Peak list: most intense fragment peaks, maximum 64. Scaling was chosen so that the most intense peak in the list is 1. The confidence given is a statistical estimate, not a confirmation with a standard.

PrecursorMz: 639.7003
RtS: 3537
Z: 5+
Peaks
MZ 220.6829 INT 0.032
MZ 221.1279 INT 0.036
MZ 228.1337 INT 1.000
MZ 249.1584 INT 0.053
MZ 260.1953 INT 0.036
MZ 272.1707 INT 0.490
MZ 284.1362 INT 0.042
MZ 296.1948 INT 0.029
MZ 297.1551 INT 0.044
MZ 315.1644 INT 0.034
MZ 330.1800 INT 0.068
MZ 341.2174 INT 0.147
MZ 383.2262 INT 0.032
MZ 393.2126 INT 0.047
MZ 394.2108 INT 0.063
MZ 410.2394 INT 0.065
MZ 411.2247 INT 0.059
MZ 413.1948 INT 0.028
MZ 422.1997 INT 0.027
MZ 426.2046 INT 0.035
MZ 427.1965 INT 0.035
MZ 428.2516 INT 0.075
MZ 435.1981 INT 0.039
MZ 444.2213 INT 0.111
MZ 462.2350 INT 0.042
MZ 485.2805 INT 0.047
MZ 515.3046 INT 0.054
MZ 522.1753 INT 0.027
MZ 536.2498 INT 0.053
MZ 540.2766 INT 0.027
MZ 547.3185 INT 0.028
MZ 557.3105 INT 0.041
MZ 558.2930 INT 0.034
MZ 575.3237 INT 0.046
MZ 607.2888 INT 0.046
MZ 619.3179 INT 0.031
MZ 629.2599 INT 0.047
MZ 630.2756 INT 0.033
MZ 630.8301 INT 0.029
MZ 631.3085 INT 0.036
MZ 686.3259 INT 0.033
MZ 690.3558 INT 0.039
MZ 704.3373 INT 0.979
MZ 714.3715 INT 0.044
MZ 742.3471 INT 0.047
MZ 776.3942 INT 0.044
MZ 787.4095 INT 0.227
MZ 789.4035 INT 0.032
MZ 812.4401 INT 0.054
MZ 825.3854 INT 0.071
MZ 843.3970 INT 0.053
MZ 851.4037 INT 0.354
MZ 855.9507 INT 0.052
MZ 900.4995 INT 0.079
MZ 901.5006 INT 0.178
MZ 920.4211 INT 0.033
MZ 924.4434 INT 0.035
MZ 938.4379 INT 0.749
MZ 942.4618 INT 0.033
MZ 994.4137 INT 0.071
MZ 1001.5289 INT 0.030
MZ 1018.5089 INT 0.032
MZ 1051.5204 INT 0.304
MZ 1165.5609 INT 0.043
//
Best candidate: AYHEQLTVAEITNACFEPANQM(ox)VKCDPR (about even)
Assignments:
- y2, 272.1707
- b7-H2O, 825.3854
- b7, 843.3970
- b6, 742.3471
- b5, 629.2599
- b8-H2O, 924.4434
- b8, 942.4618
- b11-H2O++, 619.3179
- b7-H2O++, 413.1948
- b7++, 422.1997
Likely interfering peptide: LNISFPATGCQK (2+, m/z 639.83): b2 228.1337, b3 341.2174, y4 435.1981, y5 536.2498, y7 704.3373, y8 851.4037, y9 938.4379, y10 1051.5204, y11 1165.5609

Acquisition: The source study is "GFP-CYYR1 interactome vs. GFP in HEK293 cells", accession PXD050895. Sample origin: Homo sapiens. Conditions of this sample: strain: HEK293; material: cell lysate; extract: GFP-Trap affinity pull-down. Digestion: trypsin. Tandem mass spectra were obtained on Q Exactive HF-X by means of HCD fragmentation.